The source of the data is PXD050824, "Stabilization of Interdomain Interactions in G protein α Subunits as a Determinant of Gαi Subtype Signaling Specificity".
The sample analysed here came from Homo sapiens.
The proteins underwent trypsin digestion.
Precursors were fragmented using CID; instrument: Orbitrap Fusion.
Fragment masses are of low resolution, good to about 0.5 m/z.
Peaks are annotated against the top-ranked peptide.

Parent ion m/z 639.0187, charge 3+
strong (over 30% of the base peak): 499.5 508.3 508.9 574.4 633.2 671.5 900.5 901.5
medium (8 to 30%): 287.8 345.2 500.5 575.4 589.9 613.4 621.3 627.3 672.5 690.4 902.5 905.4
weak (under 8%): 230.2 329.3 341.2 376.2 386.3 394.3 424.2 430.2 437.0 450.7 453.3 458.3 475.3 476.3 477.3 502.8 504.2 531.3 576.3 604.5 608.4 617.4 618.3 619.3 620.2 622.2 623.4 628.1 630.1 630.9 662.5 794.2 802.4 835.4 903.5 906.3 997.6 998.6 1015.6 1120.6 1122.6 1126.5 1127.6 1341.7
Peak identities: 376.2 (y1 +K[+229.1629]), 574.4 (y3 +PT), 287.8 (y3(2+)), 1015.6 (y7), 508.3 (y7(2+)), 613.4 (y9(2+) +PI), 690.4 (b4), 900.5 (b6 +PI), 997.6 (b7 +P), 499.5 (b7(2+)), 1126.5 (b8 +E), 621.3 (b9(2+) +N), 1341.7 (b10 +T), 671.5 (b10(2+)), 633.2 (parent-H2O(3+)), 575.4 (y3 M+1), 901.5 (b6 M+1)
Peptide call: [+229.1629]-TETEPIPENTPTK[+229.1629] (prob. 99%)
Modifications: a TMT 6/10/11-plex tag on the N-terminus and a TMT 6/10/11-plex tag on K13; Molecular formula: C78[13C]8H141N17[15N]2O29; Theoretical neutral mass: 1914.0352 Da; Intensity explained: 65%; Source protein: Actin remodeling regulator NHS (NHS, Q6T4R5); Species: Homo sapiens; Order not shown by the fragments: T1-E4, P5-I6, P11-T12